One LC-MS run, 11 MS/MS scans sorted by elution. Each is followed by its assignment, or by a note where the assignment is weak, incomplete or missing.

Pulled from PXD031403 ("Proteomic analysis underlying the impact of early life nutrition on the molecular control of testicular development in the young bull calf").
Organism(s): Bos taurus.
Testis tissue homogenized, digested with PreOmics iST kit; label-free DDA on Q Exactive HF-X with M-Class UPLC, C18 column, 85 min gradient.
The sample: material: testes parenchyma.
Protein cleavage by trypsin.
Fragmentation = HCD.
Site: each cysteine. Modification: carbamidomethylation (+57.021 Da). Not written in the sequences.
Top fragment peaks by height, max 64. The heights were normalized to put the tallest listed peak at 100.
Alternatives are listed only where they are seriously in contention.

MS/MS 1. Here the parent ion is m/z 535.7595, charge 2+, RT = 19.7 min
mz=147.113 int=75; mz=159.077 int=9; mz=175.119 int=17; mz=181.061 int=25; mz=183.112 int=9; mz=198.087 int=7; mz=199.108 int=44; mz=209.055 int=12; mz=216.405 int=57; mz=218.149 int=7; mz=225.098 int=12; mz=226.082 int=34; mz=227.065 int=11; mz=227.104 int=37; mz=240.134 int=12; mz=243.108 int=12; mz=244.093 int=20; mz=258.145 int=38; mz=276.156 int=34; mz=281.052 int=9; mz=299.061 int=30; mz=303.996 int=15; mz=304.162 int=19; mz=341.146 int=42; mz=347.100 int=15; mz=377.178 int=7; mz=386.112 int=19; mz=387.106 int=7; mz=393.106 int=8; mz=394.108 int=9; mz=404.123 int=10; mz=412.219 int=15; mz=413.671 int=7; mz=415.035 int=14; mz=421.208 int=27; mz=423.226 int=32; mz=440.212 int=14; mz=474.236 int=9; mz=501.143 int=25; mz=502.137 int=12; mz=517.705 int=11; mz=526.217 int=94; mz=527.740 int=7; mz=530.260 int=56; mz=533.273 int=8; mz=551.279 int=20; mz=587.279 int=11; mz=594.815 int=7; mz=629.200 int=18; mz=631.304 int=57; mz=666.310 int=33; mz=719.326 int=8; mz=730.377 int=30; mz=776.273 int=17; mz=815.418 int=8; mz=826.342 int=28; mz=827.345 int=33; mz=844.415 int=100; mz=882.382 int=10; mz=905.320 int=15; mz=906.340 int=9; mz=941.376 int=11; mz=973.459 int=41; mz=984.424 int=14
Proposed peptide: PENVTPEER, 0.99
Assigned peaks: y1+ 175.119, y2+ 304.162, y4+ 530.260, y5+ 631.304, y6+ 730.377, y7+ 844.415, y8+ 973.459, b2+ 227.104, b3+ 341.146, b4+ 440.212, a2+ 199.108, a4+ 412.219

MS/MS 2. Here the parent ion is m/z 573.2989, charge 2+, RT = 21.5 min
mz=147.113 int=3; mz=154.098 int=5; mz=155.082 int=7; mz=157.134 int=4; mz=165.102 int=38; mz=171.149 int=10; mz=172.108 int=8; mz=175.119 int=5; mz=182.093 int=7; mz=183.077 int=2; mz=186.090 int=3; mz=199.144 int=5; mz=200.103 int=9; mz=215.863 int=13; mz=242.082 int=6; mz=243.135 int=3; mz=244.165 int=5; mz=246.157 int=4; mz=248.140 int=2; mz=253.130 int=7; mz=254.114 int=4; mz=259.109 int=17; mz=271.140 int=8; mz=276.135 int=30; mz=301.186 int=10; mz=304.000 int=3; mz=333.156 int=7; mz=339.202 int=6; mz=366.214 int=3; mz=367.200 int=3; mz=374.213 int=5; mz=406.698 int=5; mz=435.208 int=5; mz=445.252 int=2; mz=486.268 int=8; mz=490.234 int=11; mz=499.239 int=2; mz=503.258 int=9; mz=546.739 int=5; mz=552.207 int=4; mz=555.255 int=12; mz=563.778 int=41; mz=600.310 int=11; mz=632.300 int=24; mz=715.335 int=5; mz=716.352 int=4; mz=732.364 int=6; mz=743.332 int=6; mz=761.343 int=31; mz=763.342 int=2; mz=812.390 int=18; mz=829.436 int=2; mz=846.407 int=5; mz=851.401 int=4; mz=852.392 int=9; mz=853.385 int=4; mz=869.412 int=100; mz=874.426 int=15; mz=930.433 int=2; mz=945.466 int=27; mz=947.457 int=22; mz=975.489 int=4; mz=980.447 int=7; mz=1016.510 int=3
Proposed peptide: VVTNSNNLER, 0.75
Assigned peaks: y1+ 175.119, y6+ 732.364, y7+ 846.407, y8+ 947.457, b2+ 199.144, y6-NH3+ 715.335, y8-NH3+ 930.433, a2+ 171.149

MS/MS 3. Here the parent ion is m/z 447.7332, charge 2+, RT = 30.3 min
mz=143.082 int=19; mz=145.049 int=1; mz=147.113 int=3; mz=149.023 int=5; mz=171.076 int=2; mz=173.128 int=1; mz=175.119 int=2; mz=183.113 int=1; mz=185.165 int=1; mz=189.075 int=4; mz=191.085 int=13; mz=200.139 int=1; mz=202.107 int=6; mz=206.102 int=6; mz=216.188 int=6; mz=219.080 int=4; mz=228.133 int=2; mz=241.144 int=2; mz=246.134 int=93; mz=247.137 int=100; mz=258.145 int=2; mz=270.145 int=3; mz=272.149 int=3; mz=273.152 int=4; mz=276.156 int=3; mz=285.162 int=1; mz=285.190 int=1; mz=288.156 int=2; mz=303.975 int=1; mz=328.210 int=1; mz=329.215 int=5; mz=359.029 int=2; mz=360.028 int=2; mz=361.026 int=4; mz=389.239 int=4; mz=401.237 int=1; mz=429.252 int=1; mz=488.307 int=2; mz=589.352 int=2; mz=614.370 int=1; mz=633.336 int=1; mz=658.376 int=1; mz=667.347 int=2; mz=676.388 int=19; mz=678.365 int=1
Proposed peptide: SMSTVIEK, 0.95
Assigned peaks: y1+ 147.113, y2+ 276.156, y3+ 389.239, y4+ 488.307, y5+ 589.352, y6+ 676.388, b2+ 219.080, y2-H2O+ 258.145, y6-H2O+ 658.376, a2+ 191.085

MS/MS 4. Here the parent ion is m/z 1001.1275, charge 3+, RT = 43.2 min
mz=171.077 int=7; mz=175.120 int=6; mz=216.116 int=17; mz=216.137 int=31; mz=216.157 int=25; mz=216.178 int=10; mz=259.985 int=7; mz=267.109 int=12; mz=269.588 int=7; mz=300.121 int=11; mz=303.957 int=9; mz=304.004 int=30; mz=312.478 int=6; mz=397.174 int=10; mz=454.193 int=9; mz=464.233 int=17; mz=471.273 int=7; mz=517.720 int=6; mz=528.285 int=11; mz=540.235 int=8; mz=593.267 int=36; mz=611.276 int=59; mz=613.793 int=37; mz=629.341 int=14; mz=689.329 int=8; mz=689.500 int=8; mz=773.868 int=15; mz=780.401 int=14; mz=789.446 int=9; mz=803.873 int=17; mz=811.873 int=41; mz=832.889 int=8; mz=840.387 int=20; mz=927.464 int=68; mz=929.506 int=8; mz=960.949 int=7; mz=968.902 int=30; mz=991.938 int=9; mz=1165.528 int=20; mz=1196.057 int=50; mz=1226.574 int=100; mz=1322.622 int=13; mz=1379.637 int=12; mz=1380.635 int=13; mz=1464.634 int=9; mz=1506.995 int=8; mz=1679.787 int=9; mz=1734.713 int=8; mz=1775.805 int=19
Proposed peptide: GPP(ox)GASGAPGPQGFQGPP(ox)GEP(ox)GEP(ox)GQTGPAGAR, 0.30; else GP(ox)PGASGAPGPQGFQGPP(ox)GEP(ox)GEP(ox)GQTGPAGAR, 0.10
Assigned peaks (top candidate): y1+ 175.120, y5+ 471.273, y6+ 528.285, y7+ 629.341, y10+ 927.464, y10++ 464.233, y13+ 1226.574, y13++ 613.793, y17++ 811.873, y18+ 1679.787, y18++ 840.387, y25++ 1196.057, b7+ 540.235, b8+ 611.276, b15+ 1322.622, b16+ 1379.637, b20+ 1775.805, b8-H2O+ 593.267, int P(ox)G 171.077, int P(ox)GE 300.121, int PP(ox)GE 397.174, b16+ isotope 1380.635

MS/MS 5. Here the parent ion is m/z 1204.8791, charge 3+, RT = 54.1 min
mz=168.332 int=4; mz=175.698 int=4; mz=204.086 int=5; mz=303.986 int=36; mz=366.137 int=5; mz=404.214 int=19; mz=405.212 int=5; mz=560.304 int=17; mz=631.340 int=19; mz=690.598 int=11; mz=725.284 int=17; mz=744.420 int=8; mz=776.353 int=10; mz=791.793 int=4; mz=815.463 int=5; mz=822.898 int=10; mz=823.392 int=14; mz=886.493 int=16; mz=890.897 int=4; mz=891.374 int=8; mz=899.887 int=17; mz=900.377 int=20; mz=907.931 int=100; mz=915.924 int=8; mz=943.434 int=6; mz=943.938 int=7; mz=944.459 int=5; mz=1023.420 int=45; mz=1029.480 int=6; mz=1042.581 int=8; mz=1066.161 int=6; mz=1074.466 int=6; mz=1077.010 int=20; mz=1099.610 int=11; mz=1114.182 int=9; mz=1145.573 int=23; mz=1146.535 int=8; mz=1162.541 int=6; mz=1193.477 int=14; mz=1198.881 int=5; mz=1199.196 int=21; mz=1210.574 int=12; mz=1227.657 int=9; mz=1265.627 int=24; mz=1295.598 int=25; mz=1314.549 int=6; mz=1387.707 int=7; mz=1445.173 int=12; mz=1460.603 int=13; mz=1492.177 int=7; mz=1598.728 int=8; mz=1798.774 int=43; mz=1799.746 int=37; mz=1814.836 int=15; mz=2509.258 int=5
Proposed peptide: GSEGSP(ox)GHP(ox)GQP(ox)GPP(ox)GP(ox)PGAP(ox)GPCCGAGGVAAIAGVGAEK, 0.20; else GSEGSP(ox)GHP(ox)GQP(ox)GP(ox)PGPP(ox)GAP(ox)GPCCGAGGVAAIAGVGAEK, 0.20
Assigned peaks (top candidate): y4+ 404.214, y6+ 560.304, y7+ 631.340, y8+ 744.420, y9+ 815.463, y10+ 886.493, y12+ 1042.581, y13+ 1099.610, y15+ 1227.657, y16+ 1387.707, y18++ 822.898, y20+ 1814.836, y20++ 907.931, y21++ 943.434, y24++ 1077.010, y27++ 1210.574, y29++ 1295.598, b8+ 725.284, b11+ 1023.420, b13+ 1193.477, b16+ 1460.603, b20+ 1798.774, b20++ 899.887, b29++ 1314.549, b20-H2O++ 890.897, b20-NH3++ 891.374, prec-H2O+++ 1198.881, prec-NH3+++ 1199.196, y21++ isotope 943.938

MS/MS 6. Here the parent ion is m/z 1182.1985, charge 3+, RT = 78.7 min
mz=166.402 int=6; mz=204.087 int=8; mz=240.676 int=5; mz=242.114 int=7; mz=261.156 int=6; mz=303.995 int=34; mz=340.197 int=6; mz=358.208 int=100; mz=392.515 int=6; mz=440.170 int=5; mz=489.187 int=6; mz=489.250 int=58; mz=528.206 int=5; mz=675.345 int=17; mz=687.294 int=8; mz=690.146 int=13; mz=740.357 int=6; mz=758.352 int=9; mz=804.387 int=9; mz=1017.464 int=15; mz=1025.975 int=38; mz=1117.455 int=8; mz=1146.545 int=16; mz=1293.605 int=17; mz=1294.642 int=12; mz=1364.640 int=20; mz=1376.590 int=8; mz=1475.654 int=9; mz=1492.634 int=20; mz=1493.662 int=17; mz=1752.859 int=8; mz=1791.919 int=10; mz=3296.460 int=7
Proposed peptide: ALQGEATSSTSSEDQPGSTNTEAFDNLESVMPNK isolated at M+2, 0.90
Assigned peaks: y2+ 261.156, y3+ 358.208, y4+ 489.250, y6+ 675.345, y7+ 804.387, y10+ 1146.545, y11+ 1293.605, y12+ 1364.640, y19++ 1025.975, b15+ 1492.634, y3-H2O+ 340.197, y13-H2O+ 1475.654, y19-NH3++ 1017.464, b8-H2O+ 740.357, int PGS 242.114

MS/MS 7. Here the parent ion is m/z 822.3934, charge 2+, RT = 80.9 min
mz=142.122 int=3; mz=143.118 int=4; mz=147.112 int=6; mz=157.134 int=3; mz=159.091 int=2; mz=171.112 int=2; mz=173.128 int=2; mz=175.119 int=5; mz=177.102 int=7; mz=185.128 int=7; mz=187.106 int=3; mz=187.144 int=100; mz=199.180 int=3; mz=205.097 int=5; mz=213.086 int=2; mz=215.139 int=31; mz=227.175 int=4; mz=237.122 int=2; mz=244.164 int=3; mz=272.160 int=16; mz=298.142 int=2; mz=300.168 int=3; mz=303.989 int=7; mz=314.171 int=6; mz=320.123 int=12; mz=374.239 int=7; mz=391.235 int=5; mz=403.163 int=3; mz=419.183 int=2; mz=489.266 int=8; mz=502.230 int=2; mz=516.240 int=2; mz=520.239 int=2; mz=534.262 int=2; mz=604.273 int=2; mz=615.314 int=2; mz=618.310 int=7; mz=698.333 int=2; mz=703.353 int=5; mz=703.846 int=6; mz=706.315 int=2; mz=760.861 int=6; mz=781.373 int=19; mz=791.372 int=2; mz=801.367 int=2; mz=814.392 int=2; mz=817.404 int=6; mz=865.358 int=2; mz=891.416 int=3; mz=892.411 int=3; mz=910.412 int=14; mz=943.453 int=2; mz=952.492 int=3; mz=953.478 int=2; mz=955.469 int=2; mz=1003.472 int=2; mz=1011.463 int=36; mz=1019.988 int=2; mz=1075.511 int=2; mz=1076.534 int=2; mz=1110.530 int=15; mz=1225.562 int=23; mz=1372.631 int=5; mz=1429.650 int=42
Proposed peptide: TIGFDVTEYEDNLK, 0.75
Assigned peaks: y1+ 147.112, y3+ 374.239, y4+ 489.266, y5+ 618.310, y6+ 781.373, y7+ 910.412, y8+ 1011.463, y9+ 1110.530, y10+ 1225.562, y11+ 1372.631, y12+ 1429.650, b2+ 215.139, b3+ 272.160, b5+ 534.262, y7-H2O+ 892.411, y10-H2O++ 604.273, y12-H2O++ 706.315, b5-H2O+ 516.240, b6-H2O+ 615.314, a2+ 187.144, a3+ 244.164, int IG-CO 143.118, int IG 171.112, int GF-CO 177.102, int GF 205.097, int GFD 320.123

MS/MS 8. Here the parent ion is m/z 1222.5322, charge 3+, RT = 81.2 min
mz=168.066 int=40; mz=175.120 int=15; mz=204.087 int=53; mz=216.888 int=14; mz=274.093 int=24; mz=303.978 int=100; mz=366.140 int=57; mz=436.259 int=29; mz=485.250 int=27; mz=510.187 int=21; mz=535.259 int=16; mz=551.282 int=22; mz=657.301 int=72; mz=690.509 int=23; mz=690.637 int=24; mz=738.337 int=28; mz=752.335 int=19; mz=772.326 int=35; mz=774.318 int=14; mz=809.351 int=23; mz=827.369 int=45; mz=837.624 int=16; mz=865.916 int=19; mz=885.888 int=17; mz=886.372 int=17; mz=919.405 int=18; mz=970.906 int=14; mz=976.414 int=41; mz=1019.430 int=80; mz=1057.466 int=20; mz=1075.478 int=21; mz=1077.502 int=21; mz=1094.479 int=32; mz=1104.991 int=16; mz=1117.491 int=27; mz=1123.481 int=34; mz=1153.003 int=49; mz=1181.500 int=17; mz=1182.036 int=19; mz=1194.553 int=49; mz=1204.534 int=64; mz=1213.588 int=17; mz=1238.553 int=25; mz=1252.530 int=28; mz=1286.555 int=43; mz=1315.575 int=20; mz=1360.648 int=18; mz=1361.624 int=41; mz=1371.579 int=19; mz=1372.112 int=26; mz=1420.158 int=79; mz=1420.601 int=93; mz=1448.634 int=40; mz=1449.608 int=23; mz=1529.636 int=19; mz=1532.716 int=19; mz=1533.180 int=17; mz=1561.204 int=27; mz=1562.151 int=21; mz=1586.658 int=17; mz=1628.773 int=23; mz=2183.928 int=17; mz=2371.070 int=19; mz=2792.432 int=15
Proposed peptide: GSQGSQGPAGPP(ox)GPP(ox)GP(ox)PGPP(ox)GPSGGGYEFGFDGDFYR, 0.35; else GSQGSQGPAGPP(ox)GP(ox)PGPP(ox)GPP(ox)GPSGGGYEFGFDGDFYR, 0.35
Assigned peaks (top candidate): y1+ 175.120, y3+ 485.250, y5+ 657.301, y6+ 772.326, y7+ 919.405, y8+ 976.414, y9+ 1123.481, y10+ 1252.530, y13+ 1529.636, y14+ 1586.658, y16++ 885.888, y18++ 970.906, y19++ 1019.430, y22++ 1153.003, y23++ 1181.500, y25++ 1286.555, y27++ 1371.579, y29++ 1448.634, y32++ 1561.204, b10+ 827.369, b13+ 1094.479, b16+ 1361.624, b9-H2O+ 752.335, b10-H2O+ 809.351

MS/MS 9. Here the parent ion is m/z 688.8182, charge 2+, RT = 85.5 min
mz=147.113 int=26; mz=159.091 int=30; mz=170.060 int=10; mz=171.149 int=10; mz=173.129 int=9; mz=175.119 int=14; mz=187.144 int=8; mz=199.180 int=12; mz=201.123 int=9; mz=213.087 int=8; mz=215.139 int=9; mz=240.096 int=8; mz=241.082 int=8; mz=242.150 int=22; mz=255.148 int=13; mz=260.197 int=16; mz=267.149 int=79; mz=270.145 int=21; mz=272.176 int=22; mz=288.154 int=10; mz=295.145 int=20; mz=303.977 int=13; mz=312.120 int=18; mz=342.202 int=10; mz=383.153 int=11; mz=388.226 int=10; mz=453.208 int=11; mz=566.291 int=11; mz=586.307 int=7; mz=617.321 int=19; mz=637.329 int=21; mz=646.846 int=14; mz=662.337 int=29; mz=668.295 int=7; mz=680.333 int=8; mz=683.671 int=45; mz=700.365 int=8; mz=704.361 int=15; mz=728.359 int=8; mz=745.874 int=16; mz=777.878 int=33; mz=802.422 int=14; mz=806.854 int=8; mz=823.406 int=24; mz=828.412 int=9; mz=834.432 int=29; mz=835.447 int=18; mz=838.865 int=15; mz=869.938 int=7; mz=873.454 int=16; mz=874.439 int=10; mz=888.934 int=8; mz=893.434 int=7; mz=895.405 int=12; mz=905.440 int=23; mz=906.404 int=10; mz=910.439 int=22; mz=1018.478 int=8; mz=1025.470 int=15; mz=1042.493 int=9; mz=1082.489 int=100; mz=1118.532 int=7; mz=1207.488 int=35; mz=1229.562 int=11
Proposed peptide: FFGN(deam)SWAEVYR, 0.99
Assigned peaks: y1+ 175.119, y4+ 566.291, y5+ 637.329, y6+ 823.406, y7+ 910.439, y8+ 1025.470, y9+ 1082.489, y10+ 1229.562, b2+ 295.145, a2+ 267.149, imm(W) 159.091

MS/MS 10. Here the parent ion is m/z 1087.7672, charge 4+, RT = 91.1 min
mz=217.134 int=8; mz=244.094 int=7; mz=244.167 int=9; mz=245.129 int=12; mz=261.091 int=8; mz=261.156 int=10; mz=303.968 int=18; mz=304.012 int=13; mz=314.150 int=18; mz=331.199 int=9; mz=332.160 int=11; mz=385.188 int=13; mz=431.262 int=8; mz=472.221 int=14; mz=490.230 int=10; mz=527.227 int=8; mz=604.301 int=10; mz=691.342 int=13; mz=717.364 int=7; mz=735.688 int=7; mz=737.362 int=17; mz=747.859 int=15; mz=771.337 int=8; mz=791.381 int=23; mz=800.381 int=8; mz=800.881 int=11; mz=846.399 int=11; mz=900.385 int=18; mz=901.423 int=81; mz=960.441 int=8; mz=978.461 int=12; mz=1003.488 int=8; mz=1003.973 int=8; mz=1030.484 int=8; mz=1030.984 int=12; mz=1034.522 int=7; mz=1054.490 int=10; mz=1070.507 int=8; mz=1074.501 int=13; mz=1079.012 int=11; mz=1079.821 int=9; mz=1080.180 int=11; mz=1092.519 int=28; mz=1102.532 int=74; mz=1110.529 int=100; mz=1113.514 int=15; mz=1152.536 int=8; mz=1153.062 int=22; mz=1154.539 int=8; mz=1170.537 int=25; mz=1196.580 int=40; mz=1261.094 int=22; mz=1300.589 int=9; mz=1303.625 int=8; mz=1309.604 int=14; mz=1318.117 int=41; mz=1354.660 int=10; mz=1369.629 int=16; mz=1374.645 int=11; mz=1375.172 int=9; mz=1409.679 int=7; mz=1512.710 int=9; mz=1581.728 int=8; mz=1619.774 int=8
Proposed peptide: EMLPHYEPIPFSASLNESTPTGITDHIAQGPDPNTEESPK isolated at M+1, 0.99
Assigned peaks: y2+ 244.167, y3+ 331.199, y8+ 901.423, y10+ 1113.514, y11+ 1170.537, y13+ 1369.629, y15+ 1619.774, y19++ 1003.488, y21++ 1102.532, y22++ 1153.062, y23++ 1196.580, y24++ 1261.094, y25++ 1318.117, y26++ 1374.645, b2+ 261.091, b6+ 771.337, b7+ 900.385, b9+ 1110.529, b10++ 604.301, b11+ 1354.660, b13+ 1512.710, b14++ 800.381, b17++ 978.461, y11-H2O+ 1152.536, y25-NH3++ 1309.604, y27-NH3++ 1409.679, b8-H2O++ 490.230, b9-H2O+ 1092.519, b13-H2O++ 747.859, b14-H2O+ 1581.728, b14-H2O++ 791.381, int PF-CO 217.134, int NE 244.094, int PF 245.129, int PFS-H2O 314.150, int PFS 332.160, int PHYE 527.227, int PHYEPI 737.362, b14++ isotope 800.881

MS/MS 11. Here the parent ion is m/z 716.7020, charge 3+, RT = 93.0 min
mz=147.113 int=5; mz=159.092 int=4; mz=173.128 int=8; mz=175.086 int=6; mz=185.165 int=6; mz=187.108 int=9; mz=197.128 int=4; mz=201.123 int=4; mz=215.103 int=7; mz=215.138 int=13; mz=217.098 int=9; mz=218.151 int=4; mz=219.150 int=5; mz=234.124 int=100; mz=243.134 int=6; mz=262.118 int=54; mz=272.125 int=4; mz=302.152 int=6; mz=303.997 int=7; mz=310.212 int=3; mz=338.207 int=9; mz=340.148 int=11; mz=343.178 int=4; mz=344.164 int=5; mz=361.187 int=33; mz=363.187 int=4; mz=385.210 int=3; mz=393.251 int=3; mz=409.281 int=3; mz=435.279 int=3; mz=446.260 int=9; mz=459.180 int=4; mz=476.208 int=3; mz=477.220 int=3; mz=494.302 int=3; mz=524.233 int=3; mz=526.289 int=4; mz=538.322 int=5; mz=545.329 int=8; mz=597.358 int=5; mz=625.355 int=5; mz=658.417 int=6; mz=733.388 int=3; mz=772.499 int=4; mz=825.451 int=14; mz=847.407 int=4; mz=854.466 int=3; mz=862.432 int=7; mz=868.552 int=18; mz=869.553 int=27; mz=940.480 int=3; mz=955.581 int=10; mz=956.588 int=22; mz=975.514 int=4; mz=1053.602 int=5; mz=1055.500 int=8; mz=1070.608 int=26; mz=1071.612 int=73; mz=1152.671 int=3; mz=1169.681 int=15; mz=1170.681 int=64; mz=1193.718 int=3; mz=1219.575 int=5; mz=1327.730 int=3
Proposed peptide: EILVGDVGQT(-h2o)VDDPYATFVK, 0.20; else EILVGD(-h2o)VGQTVDDPYATFVK, 0.15
Assigned peaks (top candidate): y1+ 147.113, y3+ 393.251, y3++ 197.128, y4+ 494.302, y7+ 825.451, y8+ 940.480, y9+ 1055.500, y16++ 847.407, b2+ 243.134, b3-H2O+ 338.207, a2+ 215.138